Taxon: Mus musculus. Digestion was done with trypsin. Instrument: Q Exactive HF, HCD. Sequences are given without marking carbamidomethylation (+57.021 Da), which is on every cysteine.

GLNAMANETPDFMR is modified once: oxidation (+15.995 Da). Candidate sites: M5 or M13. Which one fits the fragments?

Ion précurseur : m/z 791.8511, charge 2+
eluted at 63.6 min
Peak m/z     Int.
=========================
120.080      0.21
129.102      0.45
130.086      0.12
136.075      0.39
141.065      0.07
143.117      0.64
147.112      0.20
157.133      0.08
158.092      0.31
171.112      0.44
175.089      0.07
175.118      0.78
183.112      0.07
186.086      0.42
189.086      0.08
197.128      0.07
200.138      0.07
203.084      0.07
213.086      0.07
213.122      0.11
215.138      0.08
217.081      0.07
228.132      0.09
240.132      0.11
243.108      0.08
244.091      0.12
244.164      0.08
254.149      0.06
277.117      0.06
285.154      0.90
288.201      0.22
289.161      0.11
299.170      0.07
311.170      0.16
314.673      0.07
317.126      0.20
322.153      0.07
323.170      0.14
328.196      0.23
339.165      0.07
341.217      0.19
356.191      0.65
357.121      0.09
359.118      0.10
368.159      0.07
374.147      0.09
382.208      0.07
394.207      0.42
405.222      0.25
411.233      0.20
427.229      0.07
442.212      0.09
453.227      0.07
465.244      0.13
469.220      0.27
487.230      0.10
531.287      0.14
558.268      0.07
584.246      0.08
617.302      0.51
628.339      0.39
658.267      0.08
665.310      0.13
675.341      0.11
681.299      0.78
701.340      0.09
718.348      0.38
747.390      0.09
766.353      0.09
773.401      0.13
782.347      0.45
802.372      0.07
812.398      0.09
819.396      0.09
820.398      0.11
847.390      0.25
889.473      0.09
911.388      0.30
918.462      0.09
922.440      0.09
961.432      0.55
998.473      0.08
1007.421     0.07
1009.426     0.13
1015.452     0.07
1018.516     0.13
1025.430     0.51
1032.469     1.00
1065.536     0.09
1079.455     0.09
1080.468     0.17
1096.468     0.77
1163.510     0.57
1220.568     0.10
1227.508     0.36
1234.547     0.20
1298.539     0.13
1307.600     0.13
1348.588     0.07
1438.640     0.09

It is on M13, making the peptide GLNAMANETPDFM[Oxidation]R. For y5 at 681.299, y8 at 1025.430 and y9 at 1096.468, M13 gives a match and placement on M5 gives none.

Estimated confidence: 99%
Marked peaks:
imm(F): 120.08
a2: 143.12
y1-NH3: 158.09
b2: 171.11
y1: 175.12
b3: 285.15
internal LNA: 299.17
internal NAM: 317.13
y2: 322.15
a4: 328.20
b4-NH3: 339.17
b4: 356.19
y3-CH4SO: 405.22
y3: 469.22
b5: 487.23
b6: 558.27
y4: 584.25
y5-CH4SO: 617.30
y5: 681.30
y6-CH4SO: 718.35
y6: 782.35
y7-CH4SO: 847.39
y7: 911.39
y8-CH4SO: 961.43
y8-H2O: 1007.42
y8: 1025.43
y9-CH4SO: 1032.47
y9: 1096.47
y10-CH4SO: 1163.51
y10: 1227.51
y11-CH4SO: 1234.55
y11: 1298.54
y12-CH4SO: 1348.59